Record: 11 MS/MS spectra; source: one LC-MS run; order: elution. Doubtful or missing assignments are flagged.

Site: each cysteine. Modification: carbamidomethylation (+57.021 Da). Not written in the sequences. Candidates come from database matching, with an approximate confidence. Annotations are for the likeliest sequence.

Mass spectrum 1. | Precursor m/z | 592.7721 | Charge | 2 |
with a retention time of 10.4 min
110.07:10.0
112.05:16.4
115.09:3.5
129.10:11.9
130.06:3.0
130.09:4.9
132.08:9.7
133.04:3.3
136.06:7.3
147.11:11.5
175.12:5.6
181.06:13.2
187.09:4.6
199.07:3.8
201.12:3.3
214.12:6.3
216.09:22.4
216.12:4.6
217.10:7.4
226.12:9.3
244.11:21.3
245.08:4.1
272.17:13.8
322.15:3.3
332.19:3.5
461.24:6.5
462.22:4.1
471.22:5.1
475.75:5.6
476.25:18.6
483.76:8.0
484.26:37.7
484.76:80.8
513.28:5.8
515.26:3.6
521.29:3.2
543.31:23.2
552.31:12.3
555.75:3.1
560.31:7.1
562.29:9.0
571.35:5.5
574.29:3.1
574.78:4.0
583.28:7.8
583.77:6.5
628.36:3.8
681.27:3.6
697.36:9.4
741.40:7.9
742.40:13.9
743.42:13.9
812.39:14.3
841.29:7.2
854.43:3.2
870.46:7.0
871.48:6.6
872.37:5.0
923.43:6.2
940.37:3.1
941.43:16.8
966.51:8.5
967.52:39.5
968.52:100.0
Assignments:
- 147.11: y1 +K
- 332.19: y3 +GQ
- 461.24: y4 +E
- 560.31: y5 +V
- 697.36: y6 +H
- 812.39: y7 +N[+0.9840]
- 941.43: y8 +E
- 471.22: y8²⁺
- 244.11: b2 +GW
- 129.10: y1-H2O
- 130.09: y1-NH3
- 923.43: y8-H2O
- 462.22: y8-H2O²⁺
- 555.75: y9-NH3²⁺
- 583.77: precursor-H2O²⁺
- 110.07: imm H
First choice: GWEN[+0.9840]HVEGQK
Confidence in the match: confident, 99%
Chemical formula: C51H73N15O18
Cleavages seen: 7 of 9
Protein match: Cytoplasmic dynein 1 heavy chain 1 (Dync1h1, Q9JHU4)

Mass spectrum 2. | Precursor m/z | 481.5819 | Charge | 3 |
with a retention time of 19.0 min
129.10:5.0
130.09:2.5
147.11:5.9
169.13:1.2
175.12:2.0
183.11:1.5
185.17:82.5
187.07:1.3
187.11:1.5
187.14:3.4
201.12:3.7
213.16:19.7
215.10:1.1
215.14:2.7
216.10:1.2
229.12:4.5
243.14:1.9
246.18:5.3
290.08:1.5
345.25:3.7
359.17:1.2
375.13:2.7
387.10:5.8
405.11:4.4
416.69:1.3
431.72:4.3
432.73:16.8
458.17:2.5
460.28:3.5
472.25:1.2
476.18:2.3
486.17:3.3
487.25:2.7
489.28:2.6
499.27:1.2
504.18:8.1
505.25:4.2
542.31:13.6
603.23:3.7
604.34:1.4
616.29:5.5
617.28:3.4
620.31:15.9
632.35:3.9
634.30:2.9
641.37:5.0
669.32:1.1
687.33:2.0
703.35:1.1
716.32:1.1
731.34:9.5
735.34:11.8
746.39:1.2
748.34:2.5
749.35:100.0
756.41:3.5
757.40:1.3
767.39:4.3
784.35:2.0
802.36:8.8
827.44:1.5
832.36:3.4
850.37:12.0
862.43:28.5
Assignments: no assignments
First choice: no reliable match

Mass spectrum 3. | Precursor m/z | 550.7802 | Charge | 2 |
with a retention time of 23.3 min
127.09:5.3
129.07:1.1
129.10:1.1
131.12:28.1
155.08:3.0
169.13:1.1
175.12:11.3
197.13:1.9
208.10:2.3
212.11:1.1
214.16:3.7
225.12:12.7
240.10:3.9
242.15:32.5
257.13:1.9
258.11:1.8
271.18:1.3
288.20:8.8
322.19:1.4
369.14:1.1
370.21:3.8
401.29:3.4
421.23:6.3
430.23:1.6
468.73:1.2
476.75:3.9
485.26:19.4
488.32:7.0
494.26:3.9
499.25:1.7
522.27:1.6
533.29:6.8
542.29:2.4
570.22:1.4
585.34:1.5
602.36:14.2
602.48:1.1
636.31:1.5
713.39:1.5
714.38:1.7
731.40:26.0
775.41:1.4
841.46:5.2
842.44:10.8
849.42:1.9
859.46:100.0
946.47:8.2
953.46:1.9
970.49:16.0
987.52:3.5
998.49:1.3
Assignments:
- 175.12: y1 +R
- 636.31: y6
- 849.42: y9 +GGV
- 946.47: y10 +P
- 155.08: b2 +GP
- 522.27: b7
- 127.09: a2
First choice: GPPGGVGFP[+15.9949]GSR
Confidence in the match: unlikely, 35%

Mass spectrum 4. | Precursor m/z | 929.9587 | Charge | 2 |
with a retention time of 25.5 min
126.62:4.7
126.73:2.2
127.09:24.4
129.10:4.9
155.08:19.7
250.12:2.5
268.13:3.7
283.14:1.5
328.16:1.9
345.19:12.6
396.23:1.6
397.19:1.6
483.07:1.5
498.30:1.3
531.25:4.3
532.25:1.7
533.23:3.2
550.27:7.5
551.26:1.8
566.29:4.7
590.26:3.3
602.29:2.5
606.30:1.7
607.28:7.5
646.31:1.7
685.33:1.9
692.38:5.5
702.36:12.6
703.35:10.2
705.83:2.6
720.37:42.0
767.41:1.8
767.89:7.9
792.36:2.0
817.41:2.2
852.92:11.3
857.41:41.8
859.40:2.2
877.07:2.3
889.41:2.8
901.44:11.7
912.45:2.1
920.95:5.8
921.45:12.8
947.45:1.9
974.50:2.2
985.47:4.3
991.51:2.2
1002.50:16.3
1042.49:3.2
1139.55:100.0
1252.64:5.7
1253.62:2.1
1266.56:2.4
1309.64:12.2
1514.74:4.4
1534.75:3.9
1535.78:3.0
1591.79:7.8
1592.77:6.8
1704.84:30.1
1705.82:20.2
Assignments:
- 345.19: y3 +P[+15.9949]GR
- 531.25: y5 +GE
- 602.29: y6 +A
- 703.35: y7 +T
- 857.41: y9 +PG
- 985.47: y10 +Q
- 1042.49: y11 +G
- 1139.55: y12 +P
- 1252.64: y13 +L
- 1309.64: y14 +G
- 1534.75: y16 +PQ
- 767.89: y16²⁺
- 1591.79: y17 +G
- 1704.84: y18 +P[+15.9949]
- 852.92: y18²⁺
- 901.44: y19²⁺ +P
- 155.08: b2 +GP
- 268.13: b3 +P[+15.9949]
- 550.27: b6 +GPQ
- 607.28: b7 +G
- 720.37: b8 +L
- 817.41: b9 +P
- 1002.50: b11 +GQ
- 1514.74: b17
- 328.16: y3-NH3
- 685.33: y7-H2O
- 250.12: b3-H2O
- 532.25: b6-H2O
- 533.23: b6-NH3
- 590.26: b7-NH3
- 702.36: b8-H2O
- 127.09: a2
- 692.38: a8
- 974.50: a11
- 920.95: precursor-H2O²⁺
- 921.45: precursor-NH3²⁺
- 396.23: internal PQGL
- 566.29: internal P[+15.9949]GPQGL
First choice: GPP[+15.9949]GPQGLPGQPGTAGEP[+15.9949]GR
Confidence in the match: likely, 75%

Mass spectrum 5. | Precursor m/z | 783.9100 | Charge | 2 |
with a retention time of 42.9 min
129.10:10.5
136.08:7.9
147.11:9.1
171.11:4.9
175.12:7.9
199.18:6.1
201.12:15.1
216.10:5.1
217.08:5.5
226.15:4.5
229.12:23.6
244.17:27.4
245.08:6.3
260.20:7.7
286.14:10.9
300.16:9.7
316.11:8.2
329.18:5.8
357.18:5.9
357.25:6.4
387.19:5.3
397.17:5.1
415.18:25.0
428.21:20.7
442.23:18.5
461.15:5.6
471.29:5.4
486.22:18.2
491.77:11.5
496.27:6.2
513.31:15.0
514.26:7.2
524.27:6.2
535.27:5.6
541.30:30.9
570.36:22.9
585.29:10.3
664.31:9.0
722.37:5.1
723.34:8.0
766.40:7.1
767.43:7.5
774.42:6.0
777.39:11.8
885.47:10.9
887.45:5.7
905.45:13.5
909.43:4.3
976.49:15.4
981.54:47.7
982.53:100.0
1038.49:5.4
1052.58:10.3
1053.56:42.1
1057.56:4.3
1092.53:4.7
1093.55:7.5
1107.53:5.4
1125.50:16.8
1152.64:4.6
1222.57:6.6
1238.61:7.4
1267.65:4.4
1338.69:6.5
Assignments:
- 147.11: y1 +K
- 260.20: y2 +L
- 885.47: y8
- 982.53: y9 +P
- 491.77: y9²⁺
- 1053.56: y10 +A
- 1152.64: y11 +V
- 1267.65: y12 +D
- 1338.69: y13 +A
- 229.12: b2 +VE
- 300.16: b3 +A
- 415.18: b4 +D
- 514.26: b5 +V
- 585.29: b6 +A
- 129.10: y1-H2O
- 397.17: b4-H2O
- 201.12: a2
- 286.14: internal ADV
- 316.11: internal EAD
- 357.18: internal QVQ[+0.9840]
First choice: VEADVAPPQVQ[+0.9840]GDLK
Confidence in the match: possible, 50%
Other contenders: VEADVAPPQ[+0.9840]VQGDLK (possible, 45%)
Too few site-determining ions to place the modification firmly.
Protein match: AHNAK nucleoprotein 2 (Ahnak2, A0A7N9VR94)

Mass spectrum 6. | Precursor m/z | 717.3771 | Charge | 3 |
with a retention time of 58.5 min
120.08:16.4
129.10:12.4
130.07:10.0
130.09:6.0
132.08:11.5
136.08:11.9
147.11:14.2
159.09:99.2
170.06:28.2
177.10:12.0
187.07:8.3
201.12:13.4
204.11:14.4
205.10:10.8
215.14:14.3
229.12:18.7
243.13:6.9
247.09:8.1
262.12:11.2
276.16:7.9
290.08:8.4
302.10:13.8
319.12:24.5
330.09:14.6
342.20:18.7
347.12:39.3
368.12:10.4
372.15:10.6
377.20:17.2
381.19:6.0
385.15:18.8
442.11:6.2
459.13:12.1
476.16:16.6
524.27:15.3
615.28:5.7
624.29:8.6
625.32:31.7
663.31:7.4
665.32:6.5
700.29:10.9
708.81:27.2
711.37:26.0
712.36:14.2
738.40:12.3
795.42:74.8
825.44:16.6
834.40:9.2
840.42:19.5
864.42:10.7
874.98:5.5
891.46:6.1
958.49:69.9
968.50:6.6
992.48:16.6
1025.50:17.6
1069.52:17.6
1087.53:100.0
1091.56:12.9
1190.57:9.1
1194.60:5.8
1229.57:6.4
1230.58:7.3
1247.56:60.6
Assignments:
- 147.11: y1 +K
- 1194.60: y11
- 825.44: y15²⁺
- 874.98: y16²⁺ +V
- 129.10: y1-H2O
- 130.09: y1-NH3
- 711.37: precursor-H2O³⁺
First choice: QSGEVTQLLNTMGHHTVGLK
Confidence in the match: possible, 60%

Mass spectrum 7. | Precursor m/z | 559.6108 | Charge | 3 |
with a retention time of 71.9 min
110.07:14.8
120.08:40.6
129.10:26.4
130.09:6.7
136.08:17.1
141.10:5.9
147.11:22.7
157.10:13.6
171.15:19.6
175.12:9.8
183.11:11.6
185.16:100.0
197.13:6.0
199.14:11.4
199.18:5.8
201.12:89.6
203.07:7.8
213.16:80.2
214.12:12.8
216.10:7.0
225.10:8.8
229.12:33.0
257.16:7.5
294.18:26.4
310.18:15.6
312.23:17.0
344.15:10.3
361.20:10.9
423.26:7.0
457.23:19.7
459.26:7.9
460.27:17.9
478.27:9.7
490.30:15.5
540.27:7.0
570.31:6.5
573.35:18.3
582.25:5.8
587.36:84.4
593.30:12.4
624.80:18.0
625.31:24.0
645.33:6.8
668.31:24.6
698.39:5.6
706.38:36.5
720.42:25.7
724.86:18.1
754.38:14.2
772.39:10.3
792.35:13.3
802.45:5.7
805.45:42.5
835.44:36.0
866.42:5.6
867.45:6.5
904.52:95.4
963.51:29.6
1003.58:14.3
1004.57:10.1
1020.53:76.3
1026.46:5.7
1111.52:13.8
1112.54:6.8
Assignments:
- 147.11: y1 +K
- 310.18: y2 +Y
- 423.26: y3 +I
- 772.39: y6 +FSD
- 1111.52: y9 +D[-18.0106]EL
- 624.80: y10²⁺ +H
- 668.31: y11²⁺ +S
- 724.86: y12²⁺ +I
- 229.12: b2 +DL
- 792.35: b7
- 129.10: y1-H2O
- 130.09: y1-NH3
- 754.38: y6-H2O
- 867.45: y7-H2O
- 201.12: a2
- 110.07: imm H
- 120.08: imm F
- 136.08: imm Y
First choice: DLISHD[-18.0106]ELFSDIYK
Confidence in the match: possible, 45%
Other contenders: DLISHDE[-18.0106]LFSDIYK (possible, 40%)
Too few site-determining ions to place the modification firmly.
Protein match: Translationally-controlled tumor protein (Tpt1, P63028)

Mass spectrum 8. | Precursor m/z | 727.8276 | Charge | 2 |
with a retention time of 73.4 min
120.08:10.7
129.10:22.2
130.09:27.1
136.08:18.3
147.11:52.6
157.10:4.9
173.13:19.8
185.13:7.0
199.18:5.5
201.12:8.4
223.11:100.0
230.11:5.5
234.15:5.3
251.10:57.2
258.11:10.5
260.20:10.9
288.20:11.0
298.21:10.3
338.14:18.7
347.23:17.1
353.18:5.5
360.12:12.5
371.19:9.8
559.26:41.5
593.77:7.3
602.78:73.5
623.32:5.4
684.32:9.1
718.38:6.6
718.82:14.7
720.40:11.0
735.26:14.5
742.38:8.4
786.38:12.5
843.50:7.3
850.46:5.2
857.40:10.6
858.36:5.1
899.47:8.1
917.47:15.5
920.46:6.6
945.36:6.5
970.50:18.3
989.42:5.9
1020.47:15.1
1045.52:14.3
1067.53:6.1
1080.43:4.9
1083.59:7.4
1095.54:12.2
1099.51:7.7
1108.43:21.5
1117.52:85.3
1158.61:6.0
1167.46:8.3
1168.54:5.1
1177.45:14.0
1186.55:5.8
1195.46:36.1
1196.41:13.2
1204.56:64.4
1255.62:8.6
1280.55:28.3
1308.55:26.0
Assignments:
- 147.11: y1 +K
- 260.20: y2 +I
- 347.23: y3 +S
- 720.40: y6 +MLE
- 857.40: y7 +D[+21.9819]
- 1020.47: y8 +Y
- 1117.52: y9 +P
- 559.26: y9²⁺
- 1204.56: y10 +S
- 602.78: y10²⁺
- 684.32: y11²⁺ +Y
- 251.10: b2 +SY
- 338.14: b3 +S
- 735.26: b6 +PYD[+21.9819]
- 1108.43: b9 +MLE
- 1195.46: b10 +S
- 1308.55: b11 +I
- 129.10: y1-H2O
- 130.09: y1-NH3
- 1099.51: y9-H2O
- 1186.55: y10-H2O
- 593.77: y10-H2O²⁺
- 1177.45: b10-H2O
- 223.11: a2
- 1080.43: a9
- 1167.46: a10
- 1280.55: a11
- 718.82: precursor-H2O²⁺
- 173.13: internal SI-CO
- 201.12: internal SI
- 136.08: imm Y
First choice: SYSPYDMLESIK with a sodium ion in place of a proton (+21.982 Da) (unlocalised)
Confidence in the match: probable, 90%
Protein match: Annexin A2 (Anxa2, P07356)

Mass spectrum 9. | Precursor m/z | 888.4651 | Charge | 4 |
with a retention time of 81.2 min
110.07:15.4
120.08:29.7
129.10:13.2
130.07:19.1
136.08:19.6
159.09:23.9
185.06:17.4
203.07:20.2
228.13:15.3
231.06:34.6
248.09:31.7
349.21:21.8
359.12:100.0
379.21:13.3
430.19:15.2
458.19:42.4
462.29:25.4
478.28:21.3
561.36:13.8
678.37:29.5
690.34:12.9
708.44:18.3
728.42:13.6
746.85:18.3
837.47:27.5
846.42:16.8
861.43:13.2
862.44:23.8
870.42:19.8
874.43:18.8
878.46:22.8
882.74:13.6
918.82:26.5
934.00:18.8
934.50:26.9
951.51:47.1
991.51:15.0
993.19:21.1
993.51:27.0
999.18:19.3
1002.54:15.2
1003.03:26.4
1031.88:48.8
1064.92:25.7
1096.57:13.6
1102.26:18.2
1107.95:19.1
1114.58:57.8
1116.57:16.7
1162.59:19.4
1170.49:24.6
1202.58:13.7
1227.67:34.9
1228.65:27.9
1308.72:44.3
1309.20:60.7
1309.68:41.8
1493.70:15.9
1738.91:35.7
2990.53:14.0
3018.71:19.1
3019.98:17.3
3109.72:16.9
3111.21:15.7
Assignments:
- 349.21: y3 +TTK
- 462.29: y4 +L
- 561.36: y5 +V
- 708.44: y6 +F
- 837.47: y7 +E
- 951.51: y8 +N
- 1114.58: y9 +Y
- 1227.67: y10 +L
- 1738.91: y14
- 934.00: y15²⁺ +K
- 1002.54: y16²⁺ +H
- 1116.57: y18²⁺ +LD
- 1031.88: y26³⁺
- 1064.92: y27³⁺ +V
- 231.06: b2 +DN[+0.9840]
- 359.12: b3 +Q
- 458.19: b4 +V
- 1162.59: b20²⁺
- 129.10: y1-H2O
- 934.50: y8-NH3
- 1096.57: y9-H2O
- 1308.72: y11-H2O
- 861.43: y14-NH3²⁺
- 1202.58: b11-H2O
- 203.07: a2
- 430.19: a4
- 228.13: internal QV
- 379.21: internal QLH
- 478.28: internal VQLH
- 110.07: imm H
- 120.08: imm F
- 136.08: imm Y
- 159.09: imm W
- 1003.03: y16²⁺ 13C
First choice: DN[+0.9840]QVVQLHPSTVLDHKPEWVLYNEFVLTTK
Confidence in the match: confident, 98%
Chemical formula: C163H248N40O49
Cleavages seen: 15 of 29
Protein match: ATP-dependent RNA helicase DHX15 (Dhx15, O35286)

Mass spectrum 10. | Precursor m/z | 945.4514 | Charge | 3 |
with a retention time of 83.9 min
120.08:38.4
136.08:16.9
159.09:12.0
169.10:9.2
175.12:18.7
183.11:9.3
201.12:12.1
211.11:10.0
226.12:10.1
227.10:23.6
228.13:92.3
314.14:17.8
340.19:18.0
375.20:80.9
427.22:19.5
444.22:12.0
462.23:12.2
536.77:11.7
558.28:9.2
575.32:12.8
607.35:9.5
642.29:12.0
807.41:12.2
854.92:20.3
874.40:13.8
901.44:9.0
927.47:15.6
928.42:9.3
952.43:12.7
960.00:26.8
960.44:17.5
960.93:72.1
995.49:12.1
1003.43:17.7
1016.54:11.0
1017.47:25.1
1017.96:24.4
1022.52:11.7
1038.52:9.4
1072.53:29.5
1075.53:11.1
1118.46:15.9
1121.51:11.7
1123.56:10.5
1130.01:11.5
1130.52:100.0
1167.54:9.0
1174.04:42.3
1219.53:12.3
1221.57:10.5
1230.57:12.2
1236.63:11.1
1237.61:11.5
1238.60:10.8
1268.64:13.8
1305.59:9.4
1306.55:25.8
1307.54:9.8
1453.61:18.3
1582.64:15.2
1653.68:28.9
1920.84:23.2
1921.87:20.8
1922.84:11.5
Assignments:
- 175.12: y1 +R
- 642.29: y6
- 874.40: y8 +TM
- 1003.43: y9 +E
- 1118.46: y10 +N[+0.9840]
- 1306.55: y12 +ST
- 1453.61: y13 +F
- 1582.64: y14 +E
- 1653.68: y15 +A
- 1920.84: y18 +PAV
- 960.93: y18²⁺
- 1017.47: y19²⁺ +L
- 1130.52: y21²⁺ +PE
- 1174.04: y22²⁺ +S
- 1230.57: y23²⁺ +L
- 228.13: b2 +LN
- 375.20: b3 +F
- 575.32: b5 +LS
- 1121.51: y21-H2O²⁺
- 1221.57: y23-H2O²⁺
- 211.11: b2-NH3
- 558.28: b5-NH3
- 169.10: internal PA
- 183.11: internal LS-H2O
- 201.12: internal LS
- 227.10: internal PE
- 314.14: internal SPE
- 340.19: internal PEL
- 427.22: internal LSPE
- 462.23: internal NFLS
- 607.35: internal PELPAV
- 120.08: imm F
First choice: LNFLSPELPAVAEFSTN[+0.9840]ETMGHSADR
Confidence in the match: confident, 99%
Chemical formula: C123H188N32O43S
Cleavages seen: 15 of 25
Protein match: Trifunctional enzyme subunit beta, mitochondrial (Hadhb, Q99JY0)

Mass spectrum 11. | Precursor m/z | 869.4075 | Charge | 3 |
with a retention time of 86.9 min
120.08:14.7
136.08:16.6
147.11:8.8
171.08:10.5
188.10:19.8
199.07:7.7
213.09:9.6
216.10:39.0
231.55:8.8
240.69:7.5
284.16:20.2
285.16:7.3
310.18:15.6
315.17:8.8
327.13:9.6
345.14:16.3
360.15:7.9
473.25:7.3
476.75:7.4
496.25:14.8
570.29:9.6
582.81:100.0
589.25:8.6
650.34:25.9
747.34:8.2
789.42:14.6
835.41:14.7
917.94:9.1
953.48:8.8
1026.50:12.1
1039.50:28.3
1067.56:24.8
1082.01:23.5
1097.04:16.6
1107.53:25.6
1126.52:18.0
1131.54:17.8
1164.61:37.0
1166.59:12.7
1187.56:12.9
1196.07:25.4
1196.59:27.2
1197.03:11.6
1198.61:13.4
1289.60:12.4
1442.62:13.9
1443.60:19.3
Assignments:
- 147.11: y1 +K
- 310.18: y2 +Y
- 496.25: y3 +W
- 1067.56: y8
- 1164.61: y9 +P
- 582.81: y9²⁺
- 1082.01: y18²⁺
- 1131.54: y19²⁺ +V
- 1196.07: y20²⁺ +E
- 216.10: b2 +NT
- 345.14: b3 +E
- 1442.62: b13
- 953.48: y7-NH3
- 476.75: y7-H2O²⁺
- 1187.56: y20-NH3²⁺
- 199.07: b2-NH3
- 327.13: b3-H2O
- 188.10: a2
- 120.08: imm F
- 136.08: imm Y
First choice: NTEVSLECELSGTPPFEVVWYK and a sodium ion in place of a proton (+21.982 Da), position not fixed by the fragments
Confidence in the match: possible, 40%

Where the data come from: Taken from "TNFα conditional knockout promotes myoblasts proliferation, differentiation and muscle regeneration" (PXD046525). The analysed material came from Mus musculus. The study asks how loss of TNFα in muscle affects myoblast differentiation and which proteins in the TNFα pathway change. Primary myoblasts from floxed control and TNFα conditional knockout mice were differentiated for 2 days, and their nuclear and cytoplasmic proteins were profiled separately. Proteolysis: trypsin. MS2 spectra: HCD, acquired on Orbitrap Exploris 480.